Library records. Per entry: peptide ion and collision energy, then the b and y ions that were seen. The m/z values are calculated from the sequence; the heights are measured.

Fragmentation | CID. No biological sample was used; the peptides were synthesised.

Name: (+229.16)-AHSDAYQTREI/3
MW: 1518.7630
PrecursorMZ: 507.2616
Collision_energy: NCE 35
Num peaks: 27
219.637 90 b2 2+
261.145 10 y2
263.153 90 b3 2+
301.207 40 b1
320.666 999 b4 2+
323.680 50 y5 2+
356.185 809 b5 2+
405.211 120 y6 2+
417.246 130 y3
437.716 380 b6 2+
438.266 460 b2
440.730 60 y7 2+
498.243 340 y8 2+
518.293 539 y4
525.298 30 b3
541.759 30 y9 2+
552.270 50 b8 2+
630.320 230 b9 2+
640.325 90 b4
646.352 689 y5
694.841 220 b10 2+
711.362 270 b5
809.415 290 y6
874.426 100 b6
880.452 170 y7
995.479 40 y8
1082.511 10 y9

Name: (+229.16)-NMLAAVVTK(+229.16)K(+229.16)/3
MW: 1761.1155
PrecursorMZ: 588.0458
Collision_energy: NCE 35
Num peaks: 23
188.642 20 y1 2+
344.213 450 b1
367.270 150 y2 2+
376.276 869 y1
417.794 579 y3 2+
467.328 999 y4 2+
475.254 809 b2
516.863 470 y5 2+
552.381 569 y6 2+
644.442 759 y8 2+
659.375 490 b4
693.931 440 b9 2+
709.962 919 y9 2+
730.412 719 b5
733.534 250 y2
829.480 539 b6
834.581 450 y3
928.549 230 b7
933.650 350 y4
1029.596 40 b8
1032.718 100 y5
1103.755 80 y6
1174.792 60 y7

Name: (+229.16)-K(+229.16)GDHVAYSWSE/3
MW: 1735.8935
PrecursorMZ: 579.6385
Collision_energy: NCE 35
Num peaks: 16
235.092 200 y2
380.242 80 b3 2+
421.172 50 y3
448.771 50 b4 2+
489.719 50 y8 2+
498.306 130 b5 2+
508.204 40 y4
533.824 340 b6 2+
615.356 390 b7 2+
644.450 20 b2
658.872 669 b8 2+
671.267 40 y5
742.304 40 y6
751.911 999 b9 2+
759.477 30 b3
795.427 669 b10 2+

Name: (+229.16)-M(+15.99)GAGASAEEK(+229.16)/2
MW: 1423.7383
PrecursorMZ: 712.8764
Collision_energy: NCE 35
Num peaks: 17
376.276 559 y1
377.206 330 b1
434.227 60 b2
460.748 170 y7 2+
505.318 999 y2
562.286 180 b4
633.323 350 b5
634.361 390 y3
705.398 420 y4
720.355 30 b6
791.392 80 b7
792.430 410 y5
863.467 140 y6
920.489 769 y7
991.526 50 y8
1048.547 400 y9
1049.477 589 b9

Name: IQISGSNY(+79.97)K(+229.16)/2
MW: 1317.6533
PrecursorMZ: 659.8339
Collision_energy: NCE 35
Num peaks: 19
242.150 370 b2
355.234 250 b3
376.276 300 y1
410.694 40 y4 2+
439.205 80 y5 2+
442.266 120 b4
482.721 90 y6 2+
499.287 80 b5
539.263 999 y7 2+
586.320 140 b6
603.292 210 y8 2+
619.305 699 y2
700.362 60 b7
733.348 190 y3
820.380 240 y4
877.402 509 y5
943.392 240 b8
964.434 949 y6
1077.518 400 y7

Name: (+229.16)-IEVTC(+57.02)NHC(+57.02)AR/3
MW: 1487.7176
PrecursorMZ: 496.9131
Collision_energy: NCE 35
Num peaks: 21
175.119 184 y1
246.156 169 y2
272.126 446 y4 2+
329.148 92 y5 2+
343.254 92 b1
406.187 983 y3
409.163 184 y6 2+
459.687 307 y7 2+
472.297 799 b2
509.221 169 y8 2+
542.276 169 b7 2+
543.246 999 y4
571.365 845 b3
573.743 92 y9 2+
622.292 215 b8 2+
657.289 953 y5
672.413 461 b4
817.319 246 y6
832.444 154 b5
918.367 77 y7
946.487 169 b6

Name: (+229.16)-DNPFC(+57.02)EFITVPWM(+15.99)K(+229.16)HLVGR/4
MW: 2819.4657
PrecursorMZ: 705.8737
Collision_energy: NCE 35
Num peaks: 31
313.541 10 y6 3+
345.197 20 b1
444.293 10 y4
456.931 130 y9 3+
459.240 150 b2
489.953 30 y10 3+
523.636 50 y11 3+
543.326 10 y7 2+
556.293 80 b3
561.331 100 y12 3+
581.352 20 y5
610.353 160 y13 3+
636.366 30 y8 2+
653.368 110 y14 3+
684.892 999 y9 2+
734.426 180 y10 2+
784.950 889 y11 2+
788.085 50 y17 3+
793.067 60 b15 3+
826.099 20 y18 3+
830.762 30 b16 3+
841.492 480 y12 2+
863.392 120 b5
882.792 10 b18 3+
915.026 290 y13 2+
979.548 300 y14 2+
992.435 260 b6
1059.563 220 y15 2+
1139.503 160 b7
1181.624 10 y17 2+
1252.587 30 b8

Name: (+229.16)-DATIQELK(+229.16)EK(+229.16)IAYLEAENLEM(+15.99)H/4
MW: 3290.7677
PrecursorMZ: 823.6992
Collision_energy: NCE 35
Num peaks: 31
345.197 20 b1
517.282 10 b3
630.366 10 b4
659.282 20 y5
676.748 200 b12 3+
679.408 20 b8 2+
743.930 40 b9 2+
758.425 10 b5
802.443 20 y16 3+
835.491 180 b16 3+
859.361 20 y7
878.505 450 b17 3+
887.467 40 b6
903.469 20 y13 2+
922.558 40 b10 2+
954.214 450 b19 3+
979.100 20 b11 2+
983.200 20 y21 3+
988.404 90 y8
997.228 999 b20 3+
1000.551 30 b7
1014.619 60 b12 2+
1046.240 519 b21 3+
1096.151 30 b13 2+
1101.488 20 y9
1152.693 50 b14 2+
1217.214 30 b15 2+
1252.733 10 b16 2+
1264.551 10 y10
1317.254 20 b17 2+
1374.275 30 b18 2+

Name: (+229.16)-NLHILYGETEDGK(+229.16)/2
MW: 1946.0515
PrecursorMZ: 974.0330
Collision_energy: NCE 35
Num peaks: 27
344.213 270 b1
376.276 60 y1
433.297 959 y2
457.297 370 b2
548.324 140 y3
594.356 889 b3
677.367 70 y4
707.440 799 b4
745.888 20 y11 2+
757.888 10 b11 2+
778.414 280 y5
802.430 30 y12 2+
820.524 619 b5
907.457 100 y6
964.478 460 y7
983.588 180 b6
1040.609 70 b7
1127.542 669 y8
1169.652 170 b8
1240.626 999 y9
1270.699 30 b9
1353.710 370 y10
1399.742 80 b10
1490.769 250 y11
1514.769 669 b11
1571.790 20 b12
1603.853 70 y12